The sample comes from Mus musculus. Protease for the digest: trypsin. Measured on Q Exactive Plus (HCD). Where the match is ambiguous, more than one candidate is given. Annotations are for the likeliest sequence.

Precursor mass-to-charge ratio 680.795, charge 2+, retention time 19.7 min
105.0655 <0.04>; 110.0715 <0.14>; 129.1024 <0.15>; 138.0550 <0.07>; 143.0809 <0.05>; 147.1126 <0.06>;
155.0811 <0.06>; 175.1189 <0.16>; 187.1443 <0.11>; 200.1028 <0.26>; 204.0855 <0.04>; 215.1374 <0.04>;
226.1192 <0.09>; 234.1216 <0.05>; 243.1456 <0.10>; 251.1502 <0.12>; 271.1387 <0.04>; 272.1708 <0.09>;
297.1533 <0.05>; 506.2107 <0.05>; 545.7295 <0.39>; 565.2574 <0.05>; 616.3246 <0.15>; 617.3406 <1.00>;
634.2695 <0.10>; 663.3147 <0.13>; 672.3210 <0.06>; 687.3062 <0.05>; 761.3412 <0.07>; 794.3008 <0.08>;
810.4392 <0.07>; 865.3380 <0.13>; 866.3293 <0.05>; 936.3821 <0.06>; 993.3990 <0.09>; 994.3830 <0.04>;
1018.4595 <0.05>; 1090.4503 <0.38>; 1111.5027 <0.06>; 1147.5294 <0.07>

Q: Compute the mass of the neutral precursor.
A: It comes to 1359.575 Da, via (m/z − 1.00728) × 2.

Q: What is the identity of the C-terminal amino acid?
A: The residue is arginine (R).

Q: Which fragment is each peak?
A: [(143.0809, "b2"), (175.1189, "y1"), (200.1028, "b3"), (226.1192, "internal GAP"), (243.1456, "a4"), (271.1387, "b4"), (297.1533, "internal AGAP"), (506.2107, "y4"), (545.7295, "y11 2+"), (634.2695, "y6"), (794.3008, "y7"), (865.3380, "y8"), (936.3821, "y9"), (993.3990, "y10"), (1090.4503, "y11")]

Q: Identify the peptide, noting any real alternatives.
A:
* AAGAPGAAC[+57.0215]GAGC[+57.0215]NR	0.99

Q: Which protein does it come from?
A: Protein phosphatase 1 regulatory subunit (Ppp1r3d, A2AJW4), residues 65 to 79.